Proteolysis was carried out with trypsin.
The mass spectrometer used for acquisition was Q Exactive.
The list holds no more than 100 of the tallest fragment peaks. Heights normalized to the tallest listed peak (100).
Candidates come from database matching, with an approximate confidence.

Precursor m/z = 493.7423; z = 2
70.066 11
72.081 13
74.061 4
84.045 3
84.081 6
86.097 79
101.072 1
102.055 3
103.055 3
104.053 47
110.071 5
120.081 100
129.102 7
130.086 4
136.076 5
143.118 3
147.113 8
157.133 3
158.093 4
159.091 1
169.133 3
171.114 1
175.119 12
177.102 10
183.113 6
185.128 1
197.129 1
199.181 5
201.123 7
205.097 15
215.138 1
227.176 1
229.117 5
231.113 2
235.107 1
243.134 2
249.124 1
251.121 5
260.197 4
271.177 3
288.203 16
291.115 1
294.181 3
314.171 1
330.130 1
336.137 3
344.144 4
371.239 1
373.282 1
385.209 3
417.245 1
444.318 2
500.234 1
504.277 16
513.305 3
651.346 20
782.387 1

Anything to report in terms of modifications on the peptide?
Modifications to report: none.

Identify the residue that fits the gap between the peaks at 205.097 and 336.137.
The peaks are 131.040 apart, matching methionine (M) with residue mass 131.040.

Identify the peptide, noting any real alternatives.
FGMFSEIR (99%)

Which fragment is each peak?
immonium F = 120.081, immonium L/I = 86.097, immonium M = 104.053, y5 = 651.346, y2 = 288.203, y4 = 504.277, b2 = 205.097, y1 = 175.119, a2 = 177.102, y1-NH3 = 158.093, y2-NH3 = 271.177, b3 = 336.137, immonium E-H2O = 84.045, immonium E = 102.055, internal EI = 243.134, y3 = 417.245, y6 = 782.387, internal FS = 235.107, internal EI-CO = 215.138

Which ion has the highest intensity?
The ion immonium F gives the peak at m/z 120.081; it corresponds to the immonium ion of phenylalanine.

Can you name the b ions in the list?
b2 and b3.